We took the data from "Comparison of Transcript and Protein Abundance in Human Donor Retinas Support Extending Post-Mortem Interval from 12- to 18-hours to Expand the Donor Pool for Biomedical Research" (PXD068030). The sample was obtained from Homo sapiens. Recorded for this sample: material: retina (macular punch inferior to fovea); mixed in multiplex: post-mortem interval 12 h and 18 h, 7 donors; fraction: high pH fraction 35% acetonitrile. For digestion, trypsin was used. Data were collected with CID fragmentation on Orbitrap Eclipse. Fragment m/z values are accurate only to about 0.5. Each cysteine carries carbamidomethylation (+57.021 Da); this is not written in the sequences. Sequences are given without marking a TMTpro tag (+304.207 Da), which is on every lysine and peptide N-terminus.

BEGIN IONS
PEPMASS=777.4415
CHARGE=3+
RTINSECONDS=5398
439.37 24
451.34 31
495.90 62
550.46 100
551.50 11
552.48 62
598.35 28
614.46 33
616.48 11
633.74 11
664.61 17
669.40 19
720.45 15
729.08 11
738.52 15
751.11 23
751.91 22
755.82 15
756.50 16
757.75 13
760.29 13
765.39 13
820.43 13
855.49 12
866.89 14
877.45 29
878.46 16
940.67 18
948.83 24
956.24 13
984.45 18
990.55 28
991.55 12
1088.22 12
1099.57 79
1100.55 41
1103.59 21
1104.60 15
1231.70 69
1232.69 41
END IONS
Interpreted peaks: y1 +K 451.34, y2 +M(ox) 598.35, y3 +A 669.40, y5 +AD 855.49, y7 +PF 1099.57, y7^2 550.46, y8^2 +Q 614.46, y11^2 +GLL 755.82, b5 820.43, b6 +G 877.45, b6^2 439.37, b7 +L 990.55, b7^2 495.90, b8 +L 1103.59, b8^2 552.48, b9 +Q 1231.70, b9^2 616.48, b11^2 +PF 738.52, b14^2 +ADA 866.89, b15^2 +M(ox) 940.67, y6-H2O 984.45, b6 13C 878.46, b7 13C 991.55, y7 13C 1100.55, b8 13C 1104.60, b9 13C 1232.69
ID: VVGPYGLLQPFADAM(ox)K
Assignment confidence: 99%
Alternative assignments: none
Cleavages seen: 9 of 15 | Taxon: Homo sapiens | Precursor neutral mass: 2329.303 Da | Specificity: one end was not made by the enzyme | Order not fixed by the main ion series: V1-Y5, P10-F11, A12-D13